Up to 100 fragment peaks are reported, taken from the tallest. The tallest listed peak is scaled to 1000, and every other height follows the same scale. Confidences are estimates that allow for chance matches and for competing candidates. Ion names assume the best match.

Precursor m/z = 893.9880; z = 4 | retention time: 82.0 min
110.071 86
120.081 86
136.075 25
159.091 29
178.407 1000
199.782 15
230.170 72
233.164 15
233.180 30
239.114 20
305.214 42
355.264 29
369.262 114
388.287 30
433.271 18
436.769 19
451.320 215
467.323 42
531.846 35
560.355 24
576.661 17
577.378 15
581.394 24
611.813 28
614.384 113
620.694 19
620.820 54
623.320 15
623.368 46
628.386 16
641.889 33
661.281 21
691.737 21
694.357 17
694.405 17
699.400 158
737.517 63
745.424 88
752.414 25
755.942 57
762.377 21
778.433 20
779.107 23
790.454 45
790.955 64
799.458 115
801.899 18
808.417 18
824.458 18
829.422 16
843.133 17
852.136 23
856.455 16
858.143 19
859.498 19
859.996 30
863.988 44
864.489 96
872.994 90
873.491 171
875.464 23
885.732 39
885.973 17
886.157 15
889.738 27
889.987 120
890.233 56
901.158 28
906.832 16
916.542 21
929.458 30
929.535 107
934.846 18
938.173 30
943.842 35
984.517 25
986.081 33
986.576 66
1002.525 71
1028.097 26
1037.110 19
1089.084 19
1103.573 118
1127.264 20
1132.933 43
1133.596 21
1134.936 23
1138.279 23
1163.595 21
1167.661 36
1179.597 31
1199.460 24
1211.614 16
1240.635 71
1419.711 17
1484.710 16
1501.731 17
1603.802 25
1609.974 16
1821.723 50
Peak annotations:
  451.320 y1 +K[TMTpro]
  614.384 y2 +Y
  745.424 y3 +M
  873.491 y4 +Q
  1002.525 y5 +E
  1103.573 y6 +T
  1240.635 y7 +H
  620.820 y7(2+)
  694.357 y8(2+) +F
  1501.731 y9 +N
  801.899 y10(2+) +T
  737.517 b1 +[TMTpro]-K[TMTpro]
  369.262 b1(2+)
  467.323 b3(2+) +PV
  531.846 b4(2+) +E
  560.355 b5(2+) +G
  641.889 b6(2+) +Y
  699.400 b7(2+) +D
  755.942 b8(2+) +I
  799.458 b9(2+) +S
  872.994 b10(2+) +F
  929.535 b11(2+) +L
  986.081 b12(2+) +I
  856.455 y4-NH3
  984.517 y5-H2O
  611.813 y7-H2O(2+)
  1484.710 y9-NH3
  790.454 b9-H2O(2+)
  863.988 b10-H2O(2+)
  1028.097 b13-NH3(2+)
  889.738 prec-NH3(4+)
  239.114 HT internal
  661.281 PVEGYD internal
  110.071 imm(H)
  120.081 imm(F)
  136.075 imm(Y)
  305.214 whole tag
  790.955 b9-H2O(2+) isotope
  986.576 b12(2+) isotope
Candidates, best first:
* [TMTpro]-K[TMTpro]PVEGYDISFLITNFHTEQMYK[TMTpro], 99%
Modifications: a TMTpro tag on the N-terminus, a TMTpro tag on K1 and a TMTpro tag on K22; Formula: C147[13C]21H257N31[15N]6O45S; Calculated mass: 3571.9207 Da; Precursor mass error: +0.6 ppm; Explained intensity: 48%; Organism: Homo sapiens

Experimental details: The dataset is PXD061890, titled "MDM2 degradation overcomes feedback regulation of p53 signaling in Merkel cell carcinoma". The sample material stems from Homo sapiens. Peptides were produced with trypsin as the protease. Precursors were fragmented using HCD; instrument: Orbitrap Fusion Lumos.